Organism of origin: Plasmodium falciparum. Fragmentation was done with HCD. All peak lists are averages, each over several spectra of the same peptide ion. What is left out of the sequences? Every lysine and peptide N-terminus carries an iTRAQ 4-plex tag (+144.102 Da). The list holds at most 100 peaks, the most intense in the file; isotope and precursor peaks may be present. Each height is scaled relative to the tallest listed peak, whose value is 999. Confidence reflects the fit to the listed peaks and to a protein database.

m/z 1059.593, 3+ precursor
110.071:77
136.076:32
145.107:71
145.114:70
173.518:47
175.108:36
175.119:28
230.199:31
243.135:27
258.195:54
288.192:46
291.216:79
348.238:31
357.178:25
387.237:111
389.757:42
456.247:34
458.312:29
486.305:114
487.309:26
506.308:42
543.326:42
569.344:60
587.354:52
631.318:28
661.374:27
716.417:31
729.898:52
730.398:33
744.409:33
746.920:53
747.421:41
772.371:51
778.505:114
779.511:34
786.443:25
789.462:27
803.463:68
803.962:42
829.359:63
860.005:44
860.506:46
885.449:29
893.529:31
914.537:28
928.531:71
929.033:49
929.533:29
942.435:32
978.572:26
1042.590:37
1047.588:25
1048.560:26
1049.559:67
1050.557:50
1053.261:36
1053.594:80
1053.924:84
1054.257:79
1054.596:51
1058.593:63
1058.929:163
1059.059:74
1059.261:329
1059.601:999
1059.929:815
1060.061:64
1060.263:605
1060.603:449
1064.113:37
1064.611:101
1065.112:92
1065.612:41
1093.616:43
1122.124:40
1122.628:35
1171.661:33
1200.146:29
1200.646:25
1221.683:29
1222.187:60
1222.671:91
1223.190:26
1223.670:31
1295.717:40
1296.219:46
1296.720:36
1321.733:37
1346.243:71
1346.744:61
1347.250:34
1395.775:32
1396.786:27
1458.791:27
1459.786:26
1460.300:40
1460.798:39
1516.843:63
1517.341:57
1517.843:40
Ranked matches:
1) IEVTFTVDKNGILHVEAEDKGTGK, probability 0.99
PTMs: only the fixed ones
Formula: C130[13C]12H234N34[15N]4O43
Share of listed intensity explained: 76%
Residues whose order the peaks leave open: K9-G11, A17-E18, G21-T22
What each peak is: 110.071 = immonium H | 145.107 = cleaved tag | 230.199 = a1 | 258.195 = b1 | 291.216 = y1 | 348.238 = y2 | 387.237 = b2 | 389.757 = y5²⁺ | 458.312 = a3 | 486.305 = b3 | 487.309 = internal VDK | 506.308 = y4 | 569.344 = b4-H2O | 587.354 = b4 | 716.417 = b5-H2O | 729.898 = y11²⁺ | 730.398 = y11²⁺+i | 746.920 = b11²⁺ | 747.421 = b11²⁺+i | 778.505 = y5 | 779.511 = y5+i | 786.443 = y12²⁺ | 803.463 = b12²⁺ | 803.962 = b12²⁺+i | 860.005 = b13²⁺ | 860.506 = b13²⁺+i | 893.529 = y6 | 928.531 = b14²⁺ | 929.033 = b14²⁺+i | 929.533 = b14²⁺+2i | 1042.590 = b16²⁺ | 1049.559 = b8 | 1050.557 = b8+i | 1053.594 = precursor-H2O³⁺ | 1053.924 = precursor-H2O³⁺+i | 1054.257 = precursor-H2O³⁺+2i | 1054.596 = precursor-H2O³⁺+3i | 1059.601 = precursor³⁺ | 1059.929 = precursor³⁺+i | 1060.263 = precursor³⁺+2i | 1060.603 = precursor³⁺+3i | 1064.611 = y16²⁺ | 1065.112 = y16²⁺+i | 1065.612 = y16²⁺+2i | 1093.616 = y8 | 1122.124 = y17²⁺ | 1122.628 = y17²⁺+i | 1171.661 = y18²⁺ | 1200.146 = b19²⁺ | 1200.646 = b19²⁺+i | 1222.187 = y19²⁺ | 1222.671 = y9 | 1223.670 = y9+i | 1295.717 = y20²⁺ | 1296.219 = y20²⁺+i | 1296.720 = y20²⁺+2i | 1346.243 = y21²⁺ | 1346.744 = y21²⁺+i | 1347.250 = y21²⁺+2i | 1395.775 = y22²⁺ | 1458.791 = y11 | 1459.786 = y11+i | 1460.798 = y11+2i